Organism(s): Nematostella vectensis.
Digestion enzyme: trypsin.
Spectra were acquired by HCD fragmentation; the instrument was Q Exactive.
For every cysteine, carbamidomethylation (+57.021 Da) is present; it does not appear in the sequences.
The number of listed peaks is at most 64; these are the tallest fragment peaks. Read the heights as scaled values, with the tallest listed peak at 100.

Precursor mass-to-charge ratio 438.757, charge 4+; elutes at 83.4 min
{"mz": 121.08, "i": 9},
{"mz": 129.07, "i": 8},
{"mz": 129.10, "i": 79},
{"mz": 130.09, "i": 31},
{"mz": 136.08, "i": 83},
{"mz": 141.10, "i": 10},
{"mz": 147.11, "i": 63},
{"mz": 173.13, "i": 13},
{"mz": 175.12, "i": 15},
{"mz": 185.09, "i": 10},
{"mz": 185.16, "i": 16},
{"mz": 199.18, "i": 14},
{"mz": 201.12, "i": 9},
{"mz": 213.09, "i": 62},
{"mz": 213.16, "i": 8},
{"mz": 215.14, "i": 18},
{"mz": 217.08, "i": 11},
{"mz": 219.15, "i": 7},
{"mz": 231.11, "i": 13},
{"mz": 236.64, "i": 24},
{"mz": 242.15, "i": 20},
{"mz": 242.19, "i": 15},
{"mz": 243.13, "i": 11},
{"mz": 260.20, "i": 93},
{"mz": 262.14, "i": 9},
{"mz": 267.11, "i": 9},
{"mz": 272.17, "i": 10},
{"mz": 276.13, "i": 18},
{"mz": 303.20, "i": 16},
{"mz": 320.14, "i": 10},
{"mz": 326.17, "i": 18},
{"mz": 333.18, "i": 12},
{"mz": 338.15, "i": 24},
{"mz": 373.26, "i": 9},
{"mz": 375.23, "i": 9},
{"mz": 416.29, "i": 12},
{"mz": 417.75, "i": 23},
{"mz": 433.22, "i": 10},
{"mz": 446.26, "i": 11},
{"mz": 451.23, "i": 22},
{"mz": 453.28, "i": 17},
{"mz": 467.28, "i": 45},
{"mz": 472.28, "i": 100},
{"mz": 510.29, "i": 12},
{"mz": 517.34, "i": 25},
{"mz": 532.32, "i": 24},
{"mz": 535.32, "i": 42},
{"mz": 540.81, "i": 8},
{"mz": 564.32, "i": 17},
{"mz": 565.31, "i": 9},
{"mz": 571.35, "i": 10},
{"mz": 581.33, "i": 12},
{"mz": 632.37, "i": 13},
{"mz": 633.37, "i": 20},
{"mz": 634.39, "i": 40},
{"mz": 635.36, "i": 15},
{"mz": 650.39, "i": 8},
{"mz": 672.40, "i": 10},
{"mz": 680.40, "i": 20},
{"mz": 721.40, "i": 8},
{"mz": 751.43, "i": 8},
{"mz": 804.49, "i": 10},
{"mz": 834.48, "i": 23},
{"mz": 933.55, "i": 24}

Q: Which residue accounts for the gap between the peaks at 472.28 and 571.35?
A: The match is valine (V): gap 99.07, residue mass 99.07.

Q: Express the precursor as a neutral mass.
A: First m/z − 1.00728, then × 4: 1750.999 Da.

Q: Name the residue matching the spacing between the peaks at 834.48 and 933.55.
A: The match is valine (V): gap 99.07, residue mass 99.07.

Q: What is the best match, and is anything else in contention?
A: IKGHEIVGVFTVPDIK [confident, 99%]

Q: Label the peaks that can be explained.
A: y1 (147.11) | y2 (260.20) | y4 (472.28) | y4^2 (236.64) | y5 (571.35) | y6 (672.40) | b2 (242.19) | b5 (565.31) | b8 (834.48) | b8^2 (417.75) | b9 (933.55) | b9^2 (467.28) | b10^2 (540.81) | y1-H2O (129.10) | y1-NH3 (130.09) | b3-H2O^2 (141.10) | int PDI (326.17)

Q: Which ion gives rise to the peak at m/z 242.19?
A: Peak at m/z 242.19, assigned b2: the first 2 residues (IK), charge 1+.

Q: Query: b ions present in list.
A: b2, b5, b8, b9 and b10.